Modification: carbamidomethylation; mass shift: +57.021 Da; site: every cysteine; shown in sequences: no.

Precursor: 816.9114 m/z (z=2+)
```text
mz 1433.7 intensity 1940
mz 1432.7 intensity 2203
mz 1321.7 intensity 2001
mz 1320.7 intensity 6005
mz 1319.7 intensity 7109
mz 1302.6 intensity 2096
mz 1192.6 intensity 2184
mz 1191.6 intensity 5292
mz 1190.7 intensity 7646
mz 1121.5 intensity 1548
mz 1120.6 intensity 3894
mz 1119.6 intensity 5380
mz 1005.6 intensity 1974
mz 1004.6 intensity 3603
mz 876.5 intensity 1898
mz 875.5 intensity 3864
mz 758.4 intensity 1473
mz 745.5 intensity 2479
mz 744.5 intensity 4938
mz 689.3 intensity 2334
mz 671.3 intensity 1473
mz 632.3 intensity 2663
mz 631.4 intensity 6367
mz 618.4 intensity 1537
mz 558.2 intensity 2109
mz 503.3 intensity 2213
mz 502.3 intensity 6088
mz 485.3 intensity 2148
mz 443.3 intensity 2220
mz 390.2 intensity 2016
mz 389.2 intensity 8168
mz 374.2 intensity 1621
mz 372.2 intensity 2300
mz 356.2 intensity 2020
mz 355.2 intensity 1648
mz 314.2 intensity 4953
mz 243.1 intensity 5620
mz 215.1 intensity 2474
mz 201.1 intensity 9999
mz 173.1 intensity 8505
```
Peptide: SLIEADEMLEINQK
Estimated probability: 99%
Alternatives: none close
PTMs: none
Monoisotopic mass: 1631.8076 Da
Bond coverage: 10 of 13
Measured neutral mass: 1631.808 Da
Stretches of unproven order: S1-L2, N12-K14
Assigned peaks: a2 173.1, b2 201.1, b3 314.2, y3-NH3 372.2, y3 389.2, y3 isotope 390.2, b4 443.3, y4-NH3 485.3, y4 502.3, y4 isotope 503.3, y5 631.4, y5 isotope 632.3, y6 744.5, y6 isotope 745.5, b7 758.4, y7 875.5, y7 isotope 876.5, y8 1004.6, y8 isotope 1005.6, y9 1119.6, y9 isotope 1120.6, y10 1190.7, y10 isotope 1191.6, y11-NH3 1302.6, y11 1319.7, y11 isotope 1320.7, y12 1432.7, y12 isotope 1433.7

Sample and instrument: Conditions of this sample: organism: enrichment culture (Acetobacterium wieringae and Comamonas sp.); material: cells; medium: H2/bicarbonate minimal medium; treatment: isoprene; time: 10 days. The enzyme used for digestion was trypsin. The instrument in this experiment was Orbitrap Fusion Lumos; ions were fragmented by HCD. Low-resolution MS/MS; allow 0.5 m/z on fragment masses.